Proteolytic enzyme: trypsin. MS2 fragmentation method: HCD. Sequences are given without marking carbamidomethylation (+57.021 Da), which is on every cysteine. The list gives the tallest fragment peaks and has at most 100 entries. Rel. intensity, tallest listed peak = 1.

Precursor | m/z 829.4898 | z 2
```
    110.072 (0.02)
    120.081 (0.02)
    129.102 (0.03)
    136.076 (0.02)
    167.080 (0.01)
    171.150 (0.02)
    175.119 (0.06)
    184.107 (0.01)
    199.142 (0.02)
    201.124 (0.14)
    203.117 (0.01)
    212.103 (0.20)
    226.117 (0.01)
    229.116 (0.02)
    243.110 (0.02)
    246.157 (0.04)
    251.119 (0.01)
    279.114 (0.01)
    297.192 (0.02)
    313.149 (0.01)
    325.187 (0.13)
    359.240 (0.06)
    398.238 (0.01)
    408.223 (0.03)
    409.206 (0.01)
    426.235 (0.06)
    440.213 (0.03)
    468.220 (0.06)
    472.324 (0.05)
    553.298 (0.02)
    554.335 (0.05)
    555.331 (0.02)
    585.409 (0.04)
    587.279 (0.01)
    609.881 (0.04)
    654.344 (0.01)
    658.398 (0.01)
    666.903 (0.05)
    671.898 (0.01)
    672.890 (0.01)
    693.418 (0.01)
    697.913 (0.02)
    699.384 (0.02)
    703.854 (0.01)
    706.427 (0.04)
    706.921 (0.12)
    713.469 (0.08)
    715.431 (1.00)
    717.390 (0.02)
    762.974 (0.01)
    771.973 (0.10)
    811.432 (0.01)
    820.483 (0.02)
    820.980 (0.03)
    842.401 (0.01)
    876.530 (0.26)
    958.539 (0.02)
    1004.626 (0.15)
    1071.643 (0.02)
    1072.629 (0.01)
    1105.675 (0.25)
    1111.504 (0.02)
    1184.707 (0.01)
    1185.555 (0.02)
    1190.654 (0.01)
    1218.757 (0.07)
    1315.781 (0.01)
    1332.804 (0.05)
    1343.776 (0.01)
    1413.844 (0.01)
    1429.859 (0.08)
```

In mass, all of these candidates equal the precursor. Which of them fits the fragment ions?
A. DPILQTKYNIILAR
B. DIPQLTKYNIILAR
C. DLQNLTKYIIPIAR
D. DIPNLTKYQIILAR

D, which is DIPNLTKYQIILAR. How many b and y ions does each candidate match? 9 for A, 12 for B, 8 for C and 20 for D.

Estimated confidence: confident
Fragment annotation: 175.119 is y(1); 246.157 is y(2); 359.240 is y(3); 472.324 is y(4); 585.409 is y(5); 713.469 is y(6); 876.530 is y(7); 1004.626 is y(8); 1105.675 is y(9); 1218.757 is y(10); 609.881 is y(10)^2; 1332.804 is y(11); 666.903 is y(11)^2; 1429.859 is y(12); 715.431 is y(12)^2; 771.973 is y(13)^2; 229.116 is b(2); 440.213 is b(4); 553.298 is b(5); 654.344 is b(6); 1315.781 is y(11)-17; 706.427 is y(12)-18^2; 762.974 is y(13)-18^2; 697.913 is b(12)-18^2; 201.124 is a(2); 820.483 is precursor-18^2; 820.980 is precursor-17^2; 184.107 is int(PN-28); 212.103 is int(PN); 325.187 is int(IPN); 426.235 is int(PNLT); 717.390 is int(PNLTKY); 136.076 is immonium Y